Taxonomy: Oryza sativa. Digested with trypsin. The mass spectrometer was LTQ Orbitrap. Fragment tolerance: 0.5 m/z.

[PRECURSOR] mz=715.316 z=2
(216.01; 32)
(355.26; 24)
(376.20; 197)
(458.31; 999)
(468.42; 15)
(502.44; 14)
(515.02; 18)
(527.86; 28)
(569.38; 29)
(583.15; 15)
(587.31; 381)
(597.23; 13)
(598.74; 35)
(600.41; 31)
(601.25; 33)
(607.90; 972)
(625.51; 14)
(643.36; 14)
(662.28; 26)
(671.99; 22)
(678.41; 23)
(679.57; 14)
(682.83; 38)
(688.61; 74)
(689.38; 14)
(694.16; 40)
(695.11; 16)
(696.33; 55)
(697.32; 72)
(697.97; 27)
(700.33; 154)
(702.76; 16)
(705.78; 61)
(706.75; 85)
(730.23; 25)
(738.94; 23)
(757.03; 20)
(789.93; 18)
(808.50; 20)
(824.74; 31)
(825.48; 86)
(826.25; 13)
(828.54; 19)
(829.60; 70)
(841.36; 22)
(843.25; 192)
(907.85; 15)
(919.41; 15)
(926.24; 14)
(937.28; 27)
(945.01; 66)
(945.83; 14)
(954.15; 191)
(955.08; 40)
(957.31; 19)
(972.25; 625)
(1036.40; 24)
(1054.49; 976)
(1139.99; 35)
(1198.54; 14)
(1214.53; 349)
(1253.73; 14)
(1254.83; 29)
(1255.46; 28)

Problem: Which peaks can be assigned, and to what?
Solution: 458.31 is y4 | 587.31 is y5 +E | 700.33 is y6 +L | 1054.49 is y9 +PQE | 527.86 is y9++ | 1214.53 is y10 +C(+57.02) | 607.90 is y10++ | 671.99 is y11++ +Q | 216.01 is b2 +SQ | 376.20 is b3 +C(+57.02) | 601.25 is b5 +PQ | 730.23 is b6 +E | 843.25 is b7 +L | 972.25 is b8 +E | 1255.46 is b11 +PAD | 569.38 is y5-H2O | 1036.40 is y9-H2O | 825.48 is b7-H2O | 954.15 is b8-H2O | 955.08 is b8-H2O isotope

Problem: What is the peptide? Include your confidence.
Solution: SQC(+57.02)PQELEPADR
Posterior probability: 99%

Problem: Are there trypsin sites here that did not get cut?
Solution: None were missed.